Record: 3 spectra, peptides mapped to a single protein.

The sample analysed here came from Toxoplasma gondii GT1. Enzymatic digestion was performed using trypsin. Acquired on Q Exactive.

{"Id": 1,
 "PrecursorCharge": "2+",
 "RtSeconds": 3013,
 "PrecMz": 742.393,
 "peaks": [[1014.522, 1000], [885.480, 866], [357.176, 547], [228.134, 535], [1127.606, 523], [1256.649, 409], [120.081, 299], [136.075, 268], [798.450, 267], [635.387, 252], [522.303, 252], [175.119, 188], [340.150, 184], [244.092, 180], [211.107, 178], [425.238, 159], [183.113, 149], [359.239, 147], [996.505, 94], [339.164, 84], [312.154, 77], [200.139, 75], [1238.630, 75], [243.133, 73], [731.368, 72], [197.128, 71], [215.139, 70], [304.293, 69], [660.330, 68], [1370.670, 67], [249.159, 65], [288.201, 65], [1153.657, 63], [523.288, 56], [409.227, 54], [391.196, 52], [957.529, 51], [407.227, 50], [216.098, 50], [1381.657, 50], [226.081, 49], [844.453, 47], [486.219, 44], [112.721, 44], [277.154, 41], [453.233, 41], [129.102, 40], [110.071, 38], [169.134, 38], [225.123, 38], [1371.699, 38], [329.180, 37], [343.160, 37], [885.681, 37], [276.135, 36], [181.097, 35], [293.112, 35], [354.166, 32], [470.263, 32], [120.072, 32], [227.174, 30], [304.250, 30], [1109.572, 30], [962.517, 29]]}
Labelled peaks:
y8+: 1014.522
y7+: 885.480
b3+: 357.176
b2+: 228.134
y9+: 1127.606
y10+: 1256.649
Imm-Y: 136.075
y6+: 798.450
y5+: 635.387
y4+: 522.303
y1+: 175.119
b3-NH3+: 340.150
int NE: 244.092
b2-NH3+: 211.107
y3+: 359.239
y8-H2O+: 996.505
b3-H2O+: 339.164
a2+: 200.139
y10-H2O+: 1238.630
int EL: 243.133
int EL-CO: 215.139
int YL-CO: 249.159
y2+: 288.201
int NE-CO: 216.098
int NE-H2O: 226.081
int NELE: 486.219
int YL: 277.154
b4-NH3+: 453.233
int EL-H2O: 225.123
a3+: 329.180
b4+: 470.263
Putative peptide: LNELESYLYALR (almost certain)

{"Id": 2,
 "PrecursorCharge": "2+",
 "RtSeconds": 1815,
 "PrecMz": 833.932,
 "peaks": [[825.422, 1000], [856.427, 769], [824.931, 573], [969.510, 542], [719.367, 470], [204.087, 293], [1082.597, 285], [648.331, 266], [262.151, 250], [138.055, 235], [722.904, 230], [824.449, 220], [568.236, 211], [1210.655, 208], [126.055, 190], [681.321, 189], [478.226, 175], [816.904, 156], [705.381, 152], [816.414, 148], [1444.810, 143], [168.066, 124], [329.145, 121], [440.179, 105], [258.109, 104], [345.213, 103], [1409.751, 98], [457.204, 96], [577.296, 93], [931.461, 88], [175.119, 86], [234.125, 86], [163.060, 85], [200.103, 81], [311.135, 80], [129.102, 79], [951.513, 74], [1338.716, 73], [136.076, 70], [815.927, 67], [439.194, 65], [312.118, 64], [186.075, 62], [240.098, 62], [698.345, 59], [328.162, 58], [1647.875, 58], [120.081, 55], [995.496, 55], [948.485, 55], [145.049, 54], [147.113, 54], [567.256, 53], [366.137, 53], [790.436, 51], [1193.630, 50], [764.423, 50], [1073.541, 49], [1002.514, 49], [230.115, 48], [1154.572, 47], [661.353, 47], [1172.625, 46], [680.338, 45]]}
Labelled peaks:
precursor-NH3++: 825.422
y8+: 856.427
precursor-H2O++: 824.931
y9+: 969.510
y7+: 719.367
y10+: 1082.597
y6+: 648.331
y2+: 262.151
b5-NH3+: 568.236
y11+: 1210.655
b6-NH3+: 681.321
y4+: 478.226
y13++: 705.381
b3+: 329.145
b4-NH3+: 440.179
b2+: 258.109
y13+: 1409.751
b4+: 457.204
y5+: 577.296
b8-NH3+: 931.461
y1+: 175.119
int AQ: 200.103
b3-H2O+: 311.135
y12+: 1338.716
b4-H2O+: 439.194
b3-NH3+: 312.118
b2-H2O+: 240.098
b6+: 698.345
int AQQ: 328.162
b8+: 948.485
b5-H2O+: 567.256
y11-NH3+: 1193.630
b10-NH3+: 1073.541
a2+: 230.115
y12-NH3++: 661.353
b6-H2O+: 680.338
Putative peptide: QEAQQLLHAAVSESR (almost certain)

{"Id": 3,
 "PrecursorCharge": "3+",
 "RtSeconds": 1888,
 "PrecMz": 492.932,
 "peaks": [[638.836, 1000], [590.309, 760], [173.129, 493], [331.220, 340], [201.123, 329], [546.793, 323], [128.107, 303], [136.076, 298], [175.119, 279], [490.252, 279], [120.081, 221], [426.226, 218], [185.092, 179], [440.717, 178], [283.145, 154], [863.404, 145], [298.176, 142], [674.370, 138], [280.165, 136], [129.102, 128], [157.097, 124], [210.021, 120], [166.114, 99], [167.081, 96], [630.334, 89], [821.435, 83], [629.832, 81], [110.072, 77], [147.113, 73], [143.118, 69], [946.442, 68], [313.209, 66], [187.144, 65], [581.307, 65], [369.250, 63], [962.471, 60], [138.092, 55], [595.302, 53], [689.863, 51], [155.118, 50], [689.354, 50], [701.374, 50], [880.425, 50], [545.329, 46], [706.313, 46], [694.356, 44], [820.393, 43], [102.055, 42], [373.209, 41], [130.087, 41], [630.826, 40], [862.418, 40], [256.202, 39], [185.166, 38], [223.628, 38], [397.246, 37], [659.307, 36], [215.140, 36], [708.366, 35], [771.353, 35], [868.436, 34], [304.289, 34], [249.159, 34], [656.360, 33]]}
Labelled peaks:
y11++: 638.836
y10++: 590.309
a2+: 173.129
y2+: 331.220
b2+: 201.123
y9++: 546.793
y1+: 175.119
y8++: 490.252
Imm-F: 120.081
y11+++: 426.226
int PS: 185.092
y7++: 440.717
y7-NH3+: 863.404
b3+: 298.176
b3-H2O+: 280.165
int VG-CO: 129.102
int VG: 157.097
y2++: 166.114
int PS-H2O: 167.081
y11-H2O++ 13C: 630.334
y11-H2O++: 629.832
y2-H2O+: 313.209
y10-H2O++: 581.307
y8-NH3+: 962.471
y12++: 689.354
y7+: 880.425
Imm-E: 102.055
y7-H2O+: 862.418
y3++: 223.628
int PSLV: 397.246
y5-NH3+: 659.307
Putative peptide: VTPSLVGFTEDRR (almost certain)

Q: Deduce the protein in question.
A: DnaK family protein (TGGT1_219310, S7V1R0).

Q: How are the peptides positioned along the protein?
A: VTPSLVGFTEDRR (34-46), LNELESYLYALR (604-615), QEAQQLLHAAVSESR (685-699).

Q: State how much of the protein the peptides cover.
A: The coverage comes to 40 of 818 residues, or 5%.